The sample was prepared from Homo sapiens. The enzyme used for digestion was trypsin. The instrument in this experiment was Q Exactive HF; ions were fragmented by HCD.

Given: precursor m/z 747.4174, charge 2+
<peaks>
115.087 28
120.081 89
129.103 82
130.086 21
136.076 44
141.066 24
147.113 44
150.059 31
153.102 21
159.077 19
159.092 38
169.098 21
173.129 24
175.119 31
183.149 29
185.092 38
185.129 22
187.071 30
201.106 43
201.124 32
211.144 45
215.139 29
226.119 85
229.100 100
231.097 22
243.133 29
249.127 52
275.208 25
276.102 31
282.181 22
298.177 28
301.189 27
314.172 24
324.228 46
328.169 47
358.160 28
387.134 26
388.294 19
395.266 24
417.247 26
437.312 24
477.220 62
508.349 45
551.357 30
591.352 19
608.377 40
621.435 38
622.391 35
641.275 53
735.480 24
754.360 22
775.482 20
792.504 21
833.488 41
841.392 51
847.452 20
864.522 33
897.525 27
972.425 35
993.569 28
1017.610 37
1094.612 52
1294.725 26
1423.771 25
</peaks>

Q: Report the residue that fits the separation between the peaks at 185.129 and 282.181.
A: Gap 97.052: proline (P), residue mass 97.053.

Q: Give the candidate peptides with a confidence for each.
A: LAPLLLGNPQPMVM
How sure: 99%

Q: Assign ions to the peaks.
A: y_1 at 150.059 | b_2 at 185.129 | y_2 at 249.127 | b_3 at 282.181 | b_4 at 395.266 | y_4 at 477.220 | b_5 at 508.349 | b_6 at 621.435 | b_8 at 792.504 | b_10 at 1017.610
Likely co-fragmented peptide: ADLEM[Oxidation]QIESLTEELAYLKK, charge 3, m/z 747.38; its peaks: y_1 at 147.113 | b_2 at 187.071 | y_2 at 275.208 | y_3 at 388.294 | y_4 at 551.357 | y_5 at 622.391 | y_6 at 735.480 | y_7 at 864.522 | y_8 at 993.569 | y_9 at 1094.612 | y_11 at 1294.725 | y_12 at 1423.771